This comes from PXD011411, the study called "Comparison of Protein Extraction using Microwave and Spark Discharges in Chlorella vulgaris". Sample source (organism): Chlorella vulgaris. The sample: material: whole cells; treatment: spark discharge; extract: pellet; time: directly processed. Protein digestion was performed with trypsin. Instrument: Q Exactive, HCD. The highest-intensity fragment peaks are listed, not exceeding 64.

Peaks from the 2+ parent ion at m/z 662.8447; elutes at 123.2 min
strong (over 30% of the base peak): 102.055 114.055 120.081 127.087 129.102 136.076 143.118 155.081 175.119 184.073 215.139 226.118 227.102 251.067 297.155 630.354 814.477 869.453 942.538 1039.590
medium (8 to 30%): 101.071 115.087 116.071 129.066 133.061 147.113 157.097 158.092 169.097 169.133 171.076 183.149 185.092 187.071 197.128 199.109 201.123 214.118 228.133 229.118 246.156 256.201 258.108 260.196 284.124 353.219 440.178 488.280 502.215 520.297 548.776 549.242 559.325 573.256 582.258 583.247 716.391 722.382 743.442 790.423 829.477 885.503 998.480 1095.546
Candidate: [+42.0106]-AGDPGAALAALEAR
Reliability: high, 99%
Other possibilities: -
Modifications: acetylation on the N-terminus | Elemental formula: C56H93N17O20 | Calculated mass: 1323.6783 Da | Precursor error: -2.6 ppm | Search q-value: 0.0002 | From protein: Chromatin modification-related protein MEAF6 (D9Q98_002774, A0A9D4TUJ5) | Residues: 2-15 | Measured neutral mass: 1323.675 Da
Fragment assignments: 102.055 immonium E, 114.055 b_1+, 158.092 y_1-NH3+, 171.076 b_2+, 175.119 y_1+, 226.118 PGA internal, 246.156 y_2+, 258.108 a_3+, 297.155 PGAA internal, 440.178 b_5+, 488.280 y_4+, 520.297 y_11++, 559.325 y_5+, 582.258 b_7+, 630.354 y_6+, 743.442 y_7+, 814.477 y_8+, 942.538 y_10+, 1039.590 y_11+